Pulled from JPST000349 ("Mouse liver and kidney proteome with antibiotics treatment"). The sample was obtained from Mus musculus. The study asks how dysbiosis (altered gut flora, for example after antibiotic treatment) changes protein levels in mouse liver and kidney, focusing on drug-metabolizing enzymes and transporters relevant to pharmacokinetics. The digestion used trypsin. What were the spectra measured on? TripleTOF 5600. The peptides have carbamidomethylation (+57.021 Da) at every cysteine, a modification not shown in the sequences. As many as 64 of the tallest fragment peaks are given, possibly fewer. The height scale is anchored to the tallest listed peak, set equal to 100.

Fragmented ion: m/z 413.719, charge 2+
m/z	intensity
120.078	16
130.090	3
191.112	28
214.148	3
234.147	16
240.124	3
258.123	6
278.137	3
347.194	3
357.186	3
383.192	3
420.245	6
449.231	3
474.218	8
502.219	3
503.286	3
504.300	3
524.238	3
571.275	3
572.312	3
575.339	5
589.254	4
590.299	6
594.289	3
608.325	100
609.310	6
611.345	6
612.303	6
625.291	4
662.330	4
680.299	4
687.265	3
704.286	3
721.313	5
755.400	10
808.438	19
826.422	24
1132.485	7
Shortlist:
1) AFSTSVSK (prob. 98%)
Modifications: none
Calculated monoisotopic mass: 825.4232 Da
Bond coverage: 4 of 7
Residues whose order the peaks leave open: S3-T4, S5-V6, S7-K8
Interpreted peaks:
m/z 120.078: imm(F)
m/z 234.147: y2
m/z 420.245: y4
m/z 503.286: y5-H2O
m/z 608.325: y6
m/z 755.400: y7